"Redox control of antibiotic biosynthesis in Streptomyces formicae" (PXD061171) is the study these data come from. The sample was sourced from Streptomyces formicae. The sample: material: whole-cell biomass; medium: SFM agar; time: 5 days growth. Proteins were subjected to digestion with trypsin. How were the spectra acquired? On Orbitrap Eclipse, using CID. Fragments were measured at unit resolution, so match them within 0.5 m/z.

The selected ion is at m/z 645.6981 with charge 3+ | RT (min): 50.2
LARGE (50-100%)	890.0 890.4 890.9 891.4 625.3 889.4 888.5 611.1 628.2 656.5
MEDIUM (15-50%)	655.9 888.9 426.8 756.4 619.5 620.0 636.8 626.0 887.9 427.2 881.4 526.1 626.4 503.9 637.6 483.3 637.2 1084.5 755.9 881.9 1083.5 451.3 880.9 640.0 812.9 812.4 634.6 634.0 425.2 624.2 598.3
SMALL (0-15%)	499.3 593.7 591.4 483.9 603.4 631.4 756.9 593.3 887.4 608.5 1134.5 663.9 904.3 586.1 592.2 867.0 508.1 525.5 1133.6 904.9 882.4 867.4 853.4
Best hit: (tmtpro)-K(tmtpro)DITEDAELHR (90%)
Modifications: a TMTpro tag on the N-terminus and a TMTpro tag on K1
Chemical formula: C71[13C]14H141N19[15N]4O27
Calculated monoisotopic mass: 1934.0718 Da
Intensity explained: 18%
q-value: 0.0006
Taxon: Streptomyces formicae
Precursor neutral mass: 1934.072 Da
Fragment matches: 625.3: y5; 655.9: b6²⁺; 426.8: b2²⁺; 881.4: b10²⁺; 483.3: b3²⁺; 755.9: b8²⁺; 1083.5: y9; 640.0: prec-H2O³⁺; 812.4: b9²⁺; 425.2: y3; 598.3: b5²⁺